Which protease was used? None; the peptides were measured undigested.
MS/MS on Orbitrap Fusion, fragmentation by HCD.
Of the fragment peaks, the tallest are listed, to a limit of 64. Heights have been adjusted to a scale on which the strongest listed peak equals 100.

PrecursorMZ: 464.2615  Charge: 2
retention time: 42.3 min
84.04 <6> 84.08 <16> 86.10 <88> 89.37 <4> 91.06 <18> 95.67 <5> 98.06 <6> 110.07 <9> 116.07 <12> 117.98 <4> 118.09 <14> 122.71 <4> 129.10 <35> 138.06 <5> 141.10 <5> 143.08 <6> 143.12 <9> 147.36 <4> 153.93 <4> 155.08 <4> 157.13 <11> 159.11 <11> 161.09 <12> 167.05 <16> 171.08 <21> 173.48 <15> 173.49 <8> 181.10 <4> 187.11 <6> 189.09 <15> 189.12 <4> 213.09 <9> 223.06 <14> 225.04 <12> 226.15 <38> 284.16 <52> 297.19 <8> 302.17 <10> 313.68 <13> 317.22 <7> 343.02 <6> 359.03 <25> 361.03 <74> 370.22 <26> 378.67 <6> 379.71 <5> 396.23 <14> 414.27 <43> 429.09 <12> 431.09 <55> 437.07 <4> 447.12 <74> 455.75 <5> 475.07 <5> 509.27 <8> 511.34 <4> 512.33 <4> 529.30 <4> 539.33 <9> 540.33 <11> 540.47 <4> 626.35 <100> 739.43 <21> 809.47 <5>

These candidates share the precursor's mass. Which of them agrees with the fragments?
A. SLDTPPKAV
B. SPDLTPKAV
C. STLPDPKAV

C, STLPDPKAV. Per candidate, the matched b and y ions number 4 for A, 4 for B and 11 for C.

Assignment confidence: very high, 98%
Matched peaks: {"118.09": "y1", "189.12": "y2", "317.22": "y3", "414.27": "y4", "529.30": "y5", "626.35": "y6", "313.68": "y6++", "739.43": "y7", "370.22": "y7++", "189.09": "b2", "302.17": "b3", "171.08": "b2-H2O", "284.16": "b3-H2O", "161.09": "a2", "213.09": "PD internal", "226.15": "PK internal", "297.19": "PKA internal", "509.27": "PDPKA internal", "84.08": "imm(K-NH3)", "86.10": "imm(L/I)"}